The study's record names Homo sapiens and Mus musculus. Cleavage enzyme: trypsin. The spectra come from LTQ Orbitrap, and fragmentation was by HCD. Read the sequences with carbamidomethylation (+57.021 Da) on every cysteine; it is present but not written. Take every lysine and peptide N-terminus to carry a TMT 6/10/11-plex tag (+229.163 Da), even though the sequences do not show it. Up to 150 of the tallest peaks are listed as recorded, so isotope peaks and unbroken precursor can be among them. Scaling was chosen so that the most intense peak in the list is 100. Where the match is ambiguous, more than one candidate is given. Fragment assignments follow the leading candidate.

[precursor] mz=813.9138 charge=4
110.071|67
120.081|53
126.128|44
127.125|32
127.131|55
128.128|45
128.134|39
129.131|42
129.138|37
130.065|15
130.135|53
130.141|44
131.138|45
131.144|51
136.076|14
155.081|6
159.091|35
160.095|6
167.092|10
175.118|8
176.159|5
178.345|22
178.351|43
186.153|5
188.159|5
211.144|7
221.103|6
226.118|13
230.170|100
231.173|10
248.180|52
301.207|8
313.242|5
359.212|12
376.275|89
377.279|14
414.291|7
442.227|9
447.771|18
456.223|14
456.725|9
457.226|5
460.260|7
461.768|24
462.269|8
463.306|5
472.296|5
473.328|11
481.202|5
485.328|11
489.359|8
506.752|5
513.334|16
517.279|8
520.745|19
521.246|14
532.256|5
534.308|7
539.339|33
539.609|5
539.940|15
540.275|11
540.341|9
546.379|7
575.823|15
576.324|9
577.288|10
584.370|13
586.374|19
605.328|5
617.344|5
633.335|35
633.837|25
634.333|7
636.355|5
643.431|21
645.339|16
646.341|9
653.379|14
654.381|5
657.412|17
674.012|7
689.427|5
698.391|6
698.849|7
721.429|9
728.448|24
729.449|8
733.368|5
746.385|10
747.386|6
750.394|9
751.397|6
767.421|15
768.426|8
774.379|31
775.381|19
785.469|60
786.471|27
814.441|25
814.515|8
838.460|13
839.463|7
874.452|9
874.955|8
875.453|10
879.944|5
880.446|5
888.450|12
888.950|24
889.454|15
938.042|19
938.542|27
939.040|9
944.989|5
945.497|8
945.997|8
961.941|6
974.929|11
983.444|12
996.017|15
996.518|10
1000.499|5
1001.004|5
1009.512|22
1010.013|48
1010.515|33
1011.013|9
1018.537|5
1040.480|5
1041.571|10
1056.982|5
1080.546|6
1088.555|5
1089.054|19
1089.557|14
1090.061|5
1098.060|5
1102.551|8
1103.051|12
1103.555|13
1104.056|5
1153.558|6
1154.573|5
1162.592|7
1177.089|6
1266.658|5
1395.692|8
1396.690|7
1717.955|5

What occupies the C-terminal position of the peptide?
Lysine [K].

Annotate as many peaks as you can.
376.275 is y1; 539.339 is y2; 653.379 is y3; 767.421 is y4; 838.460 is y5; 359.212 is b1; 460.260 is b2; 517.279 is b3; 645.339 is b4; 774.379 is b5; 456.223 is b6^2+; 1040.480 is b7; 520.745 is b7^2+; 1153.558 is b8; 577.288 is b8^2+; 1266.658 is b9; 1395.692 is b10; 636.355 is y3-17; 750.394 is y4-17; 698.849 is y9-17^2+; 1098.060 is y16-18^2+; 1162.592 is y17-18^2+; 617.344 is a4; 746.385 is a5; 110.071 is imm H; 120.081 is imm F; 136.076 is imm Y; 159.091 is imm W; 230.170 is intact tag; 126.128 is reporter; 127.125 is reporter; 127.131 is reporter; 128.128 is reporter; 128.134 is reporter; 129.131 is reporter; 129.138 is reporter; 130.135 is reporter; 130.141 is reporter; 131.138 is reporter; 131.144 is reporter; 160.095 is imm W iso1; 231.173 is intact tag iso1; 377.279 is y1 iso1; 456.725 is b6^2+ iso1; 457.226 is b6^2+ iso2; 521.246 is b7^2+ iso1; 646.341 is b4 iso1; 654.381 is y3 iso1; 747.386 is a5 iso1; 751.397 is y4-17 iso1; 768.426 is y4 iso1; 775.381 is b5 iso1; 839.463 is y5 iso1; 1396.690 is b10 iso1

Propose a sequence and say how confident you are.
ETGQEHELIESM[+15.9949]PLLEWFANNYK, 0.99

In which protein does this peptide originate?
Eukaryotic peptide chain release factor subunit 1 (ETF1, P62495, Homo sapiens), residues 361 to 383 (other genes whose proteins hold it: 1).

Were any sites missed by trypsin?
None were missed.